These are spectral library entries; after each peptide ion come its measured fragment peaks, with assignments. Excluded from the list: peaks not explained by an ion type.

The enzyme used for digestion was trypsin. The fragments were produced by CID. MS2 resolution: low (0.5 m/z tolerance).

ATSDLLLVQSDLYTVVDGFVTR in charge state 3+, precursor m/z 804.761
276.02 / 107 [y2]
375.10 / 132 [y3]
522.07 / 115 [y4]
579.20 / 481 [y5]
580.26 / 218 [y5 isotope]
601.14 / 217 [b6]
694.22 / 244 [y6]
714.25 / 208 [b7]
760.91 / 85 [b14++]
793.26 / 999 [y7]
794.30 / 384 [y7 isotope]
810.54 / 111 [b15++]
813.38 / 186 [b8]
814.38 / 82 [b8 isotope]
849.87 / 181 [y15++]
860.03 / 270 [b16++]
892.44 / 93 [y8]
993.32 / 91 [y9]
1019.86 / 299 [b19++ or y18++]
1069.16 / 195 [b20++]
Confidence: 0.99

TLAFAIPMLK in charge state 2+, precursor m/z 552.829
187.15 / 397 [a2]
215.03 / 349 [b2]
286.15 / 280 [b3]
405.23 / 115 [a4]
433.17 / 209 [b4]
488.22 / 583 [y4]
489.13 / 134 [y4 isotope]
543.85 / 364 [precursor-H2O++]
601.22 / 241 [y5]
617.30 / 349 [b6]
672.29 / 489 [y6]
673.31 / 170 [y6 isotope]
819.36 / 437 [y7]
820.36 / 291 [y7 isotope]
890.42 / 999 [y8]
891.41 / 517 [y8 isotope]
Confidence: 0.98

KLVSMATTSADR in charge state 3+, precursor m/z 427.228
325.84 / 54 [y6++]
421.22 / 999 [precursor-H2O+++]
448.14 / 127 [y4]
449.21 / 34 [y4 isotope]
460.14 / 74 [b9++]
549.14 / 62 [y5]
Confidence: 0.99